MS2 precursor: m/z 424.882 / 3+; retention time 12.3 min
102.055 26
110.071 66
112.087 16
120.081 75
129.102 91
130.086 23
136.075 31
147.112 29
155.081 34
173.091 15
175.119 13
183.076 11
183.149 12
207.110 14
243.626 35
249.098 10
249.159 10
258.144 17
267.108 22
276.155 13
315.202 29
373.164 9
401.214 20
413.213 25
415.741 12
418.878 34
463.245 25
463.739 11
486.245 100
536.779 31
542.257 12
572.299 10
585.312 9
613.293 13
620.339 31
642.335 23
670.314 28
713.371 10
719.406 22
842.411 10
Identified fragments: 147.11 -> y(1), 276.16 -> y(2), 413.21 -> y(3), 207.11 -> y(3)^2, 542.26 -> y(4), 613.29 -> y(5), 670.31 -> y(6), 463.25 -> y(8)^2, 536.78 -> y(9)^2, 572.30 -> y(10)^2, 129.10 -> y(1)-H2O, 130.09 -> y(1)-NH3, 258.14 -> y(2)-H2O, 183.08 -> b(2)-H2O, 486.25 -> b(4)-H2O, 243.63 -> b(4)-H2O^2, 585.31 -> b(5)-H2O, 642.34 -> b(6)-H2O, 713.37 -> b(7)-H2O, 842.41 -> b(8)-H2O, 102.06 -> a(1), 173.09 -> a(2), 418.88 -> p-H2O^3, 249.10 -> internal EH-H2O, 267.11 -> internal EH, 110.07 -> immonium H, 112.09 -> immonium R-NH3, 120.08 -> immonium F
Hits:
  EAFRVGAEHEK: 99%
Monoisotopic mass: 1271.6258 Da; Matched intensity: 77%; Bonds covered: 9 of 10; Protein match: Glutamate--cysteine ligase (CCNA_03527, A0A0H3CDJ0); Protein positions: 29-39; Species: Caulobacter vibrioides

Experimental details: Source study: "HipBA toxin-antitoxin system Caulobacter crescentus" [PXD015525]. Sample from Caulobacter vibrioides NA1000. Sample details: strain: NA1000; material: cells; genotype: wild type; time: exponential phase; medium: PYE; extract: SCX fraction, IMAC phosphopeptide enrichment. The proteins were cleaved with trypsin. Instrument: Q Exactive; fragmentation: HCD.